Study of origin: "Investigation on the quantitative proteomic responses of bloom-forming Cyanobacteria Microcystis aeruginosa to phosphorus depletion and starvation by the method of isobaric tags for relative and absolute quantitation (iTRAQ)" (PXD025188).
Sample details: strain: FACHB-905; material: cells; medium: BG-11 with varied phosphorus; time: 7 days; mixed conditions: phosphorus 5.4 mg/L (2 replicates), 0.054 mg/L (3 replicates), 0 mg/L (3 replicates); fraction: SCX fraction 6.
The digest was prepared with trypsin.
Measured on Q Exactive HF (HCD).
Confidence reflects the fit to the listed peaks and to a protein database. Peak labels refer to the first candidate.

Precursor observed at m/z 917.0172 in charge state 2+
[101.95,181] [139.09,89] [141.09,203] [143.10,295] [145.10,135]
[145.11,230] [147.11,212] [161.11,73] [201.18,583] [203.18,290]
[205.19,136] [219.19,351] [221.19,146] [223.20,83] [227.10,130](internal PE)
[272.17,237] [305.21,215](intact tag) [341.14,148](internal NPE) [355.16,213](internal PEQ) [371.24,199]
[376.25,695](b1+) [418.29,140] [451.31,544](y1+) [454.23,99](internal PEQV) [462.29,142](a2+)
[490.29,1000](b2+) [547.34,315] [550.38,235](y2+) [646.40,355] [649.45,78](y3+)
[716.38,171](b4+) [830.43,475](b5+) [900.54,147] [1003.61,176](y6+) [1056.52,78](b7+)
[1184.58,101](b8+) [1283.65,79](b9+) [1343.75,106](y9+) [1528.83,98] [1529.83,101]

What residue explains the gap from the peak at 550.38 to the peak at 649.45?
The separation is 99.07, consistent with valine (V) at residue mass 99.07.

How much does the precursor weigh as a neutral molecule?
Subtract 1.00728 from the m/z and multiply the result by 2: 1832.020 Da.

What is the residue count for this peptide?
It contains 11 residues.

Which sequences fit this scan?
{"[+304.2054]-ANPENPEQVVK[+304.2054]": "near certain"}

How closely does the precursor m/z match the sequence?
Compared with the calculated m/z (917.0199), the error amounts to -3.0 ppm.

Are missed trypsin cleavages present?
Zero.

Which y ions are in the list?
y1, y2, y3, y6 and y9.